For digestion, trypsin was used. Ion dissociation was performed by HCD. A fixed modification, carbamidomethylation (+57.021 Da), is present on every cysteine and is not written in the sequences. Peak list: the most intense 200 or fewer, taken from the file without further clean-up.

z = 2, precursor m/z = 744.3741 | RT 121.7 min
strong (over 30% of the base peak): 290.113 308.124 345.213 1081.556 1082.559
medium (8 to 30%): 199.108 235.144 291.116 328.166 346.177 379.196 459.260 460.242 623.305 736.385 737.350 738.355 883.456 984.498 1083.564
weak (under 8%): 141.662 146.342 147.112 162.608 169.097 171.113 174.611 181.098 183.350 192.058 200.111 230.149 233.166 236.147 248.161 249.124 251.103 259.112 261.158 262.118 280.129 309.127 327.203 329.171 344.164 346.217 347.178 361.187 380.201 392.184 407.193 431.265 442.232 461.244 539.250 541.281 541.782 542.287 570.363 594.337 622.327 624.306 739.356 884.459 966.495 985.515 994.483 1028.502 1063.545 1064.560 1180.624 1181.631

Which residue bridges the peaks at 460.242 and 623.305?
Spacing 163.063 -> tyrosine (Y), residue mass 163.063.

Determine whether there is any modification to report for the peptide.
No, none.

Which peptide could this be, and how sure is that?
1. GSYVPTFIYDPTK | very strong, 99%

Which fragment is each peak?
147.112 y1, 171.113 internal-PT-CO, 181.098 internal-PT-H2O, 199.108 internal-PT, 200.111 internal-PT isotope, 230.149 y2-H2O, 233.166 internal-FI-CO, 248.161 y2, 249.124 internal-TF, 251.103 internal-SY, 261.158 internal-FI, 280.129 a3, 290.113 b3-H2O, 291.116 b3-H2O isotope, 308.124 b3, 309.127 b3 isotope, 327.203 y3-H2O, 328.166 internal-PTF-H2O, 329.171 internal-PTF-H2O isotope, 345.213 y3, 346.177 internal-PTF, 346.217 y3 isotope, 347.178 internal-PTF isotope, 379.196 a4, 380.201 a4 isotope, 392.184 internal-IYD, 407.193 b4, 442.232 y7++, 459.260 internal-PTFI, 460.242 y4, 461.244 y4 isotope, 539.250 internal-FIYD, 541.281 y9++, 541.782 y9++ isotope, 542.287 y9++ 2nd isotope, 622.327 internal-PTFIY, 623.305 y5, 624.306 y5 isotope, 736.385 y6, 737.350 internal-PTFIYD, 738.355 internal-PTFIYD isotope, 739.356 internal-PTFIYD 2nd isotope, 883.456 y7, 884.459 y7 isotope, 966.495 y8-H2O, 984.498 y8, 1028.502 b9, 1063.545 y9-H2O, 1081.556 y9, 1082.559 y9 isotope, 1083.564 y9 2nd isotope, 1180.624 y10, 1181.631 y10 isotope

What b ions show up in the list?
b3, b4 and b9.

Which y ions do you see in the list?
y1, y2, y3, y4, y5, y6, y7, y8, y9 and y10.

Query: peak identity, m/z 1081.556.
mz=1081.556; ion=y9; description=the last 9 residues (PTFIYDPTK), charge 1+

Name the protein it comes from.
Uncharacterized protein (Bd2483, Q6MKC1, Bdellovibrio bacteriovorus), residues 176 to 188.